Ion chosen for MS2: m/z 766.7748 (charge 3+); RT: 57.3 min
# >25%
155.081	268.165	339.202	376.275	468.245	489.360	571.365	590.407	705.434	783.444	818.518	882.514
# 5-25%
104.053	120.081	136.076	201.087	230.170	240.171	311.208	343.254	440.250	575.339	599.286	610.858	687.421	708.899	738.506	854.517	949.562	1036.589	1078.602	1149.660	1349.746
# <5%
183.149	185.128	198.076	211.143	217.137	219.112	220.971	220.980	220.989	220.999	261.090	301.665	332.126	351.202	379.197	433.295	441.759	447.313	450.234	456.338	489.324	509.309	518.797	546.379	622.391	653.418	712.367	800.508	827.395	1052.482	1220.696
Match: [TMT6plex]-ILDPDVPGLAEMIDTLK[TMT6plex]
Posterior probability: 0.99
Calculated monoisotopic mass: 2297.2958 Da | Precursor error: +2.9 ppm | Share of listed intensity explained: 80% | Backbone bonds with an ion: 13 of 16 | Measured neutral mass: 2297.303 Da | Residues the ladder does not order: P4-D5, P7-G8, L9-A10
Fragment matches: 376.275 (y(1)), 489.360 (y(2)), 590.407 (y(3)), 705.434 (y(4)), 818.518 (y(5)), 949.562 (y(6)), 1078.602 (y(7)), 708.899 (y(11)++), 343.254 (b(1)), 456.338 (b(2)), 571.365 (b(3)), 783.444 (b(5)), 882.514 (b(6)), 1036.589 (b(8)), 1349.746 (b(11)), 687.421 (y(4)-H2O), 800.508 (y(5)-H2O), 854.517 (a(6)), 1149.660 (parent++), 155.081 (PG internal), 185.128 (LA internal), 201.087 (AE internal), 261.090 (EM internal), 268.165 (PGL internal), 332.126 (AEM internal), 339.202 (PGLA internal), 468.245 (PGLAE internal), 599.286 (PGLAEM internal), 104.053 (imm(M)), 230.170 (intact tag)

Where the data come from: The sample is from Oceanidesulfovibrio marinus. The sample: run type: fraction series; strain: CS1; material: cells. Digestion enzyme: trypsin. The instrument in this experiment was Q Exactive Plus; ions were fragmented by HCD.